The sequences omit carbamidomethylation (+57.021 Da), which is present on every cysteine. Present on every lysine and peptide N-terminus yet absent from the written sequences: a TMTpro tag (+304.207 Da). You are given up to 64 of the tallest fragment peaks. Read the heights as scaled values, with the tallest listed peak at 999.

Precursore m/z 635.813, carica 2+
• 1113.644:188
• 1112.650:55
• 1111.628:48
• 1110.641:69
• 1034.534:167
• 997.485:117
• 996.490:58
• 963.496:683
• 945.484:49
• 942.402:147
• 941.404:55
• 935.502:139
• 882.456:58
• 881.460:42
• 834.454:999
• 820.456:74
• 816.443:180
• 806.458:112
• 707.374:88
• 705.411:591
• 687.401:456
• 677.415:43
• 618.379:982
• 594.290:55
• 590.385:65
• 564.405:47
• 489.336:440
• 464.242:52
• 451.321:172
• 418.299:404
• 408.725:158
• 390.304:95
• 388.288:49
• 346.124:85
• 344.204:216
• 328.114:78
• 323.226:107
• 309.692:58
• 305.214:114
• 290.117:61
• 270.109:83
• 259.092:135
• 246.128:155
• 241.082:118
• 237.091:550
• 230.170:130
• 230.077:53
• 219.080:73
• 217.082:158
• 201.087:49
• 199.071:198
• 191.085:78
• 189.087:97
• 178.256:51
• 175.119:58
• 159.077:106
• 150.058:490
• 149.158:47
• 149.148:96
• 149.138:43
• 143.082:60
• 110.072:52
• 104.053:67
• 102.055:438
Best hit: LAESEEASM (prob. 0.99)
Formula: C46[13C]7H88N10[15N]2O21S
Calculated monoisotopic mass: 1269.6083 Da
Share of listed intensity explained: 74%
Backbone bonds with an ion: 8 of 8
Protein: 26S proteasome non-ATPase regulatory subunit 10 (Psmd10, Q9Z2X2)
Species: Mus musculus
Observed mass: 1269.611 Da
Fragment matches:
150.058  y1
237.091  y2
418.299  b1
489.336  b2
618.379  b3
705.411  b4
834.454  b5
963.496  b6
1034.534  b7
219.080  y2-H2O
290.117  y3-H2O
687.401  b4-H2O
816.443  b5-H2O
945.484  b6-H2O
390.304  a1
590.385  a3
677.415  a4
806.458  a5
935.502  a6
159.077  AS internal
189.087  ES-CO internal
199.071  ES-H2O internal
201.087  AE internal
217.082  ES internal
241.082  EE-H2O internal
259.092  EE internal
328.114  ESE-H2O internal
346.124  ESE internal
102.055  imm(E)
104.053  imm(M)
305.214  tag ion

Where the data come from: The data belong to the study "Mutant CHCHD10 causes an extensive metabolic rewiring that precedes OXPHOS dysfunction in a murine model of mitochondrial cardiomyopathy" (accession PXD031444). Sample: Mus musculus. Sample conditions: material: heart. The protease here was trypsin. The instrument in this experiment was Orbitrap Fusion Lumos; ions were fragmented by HCD.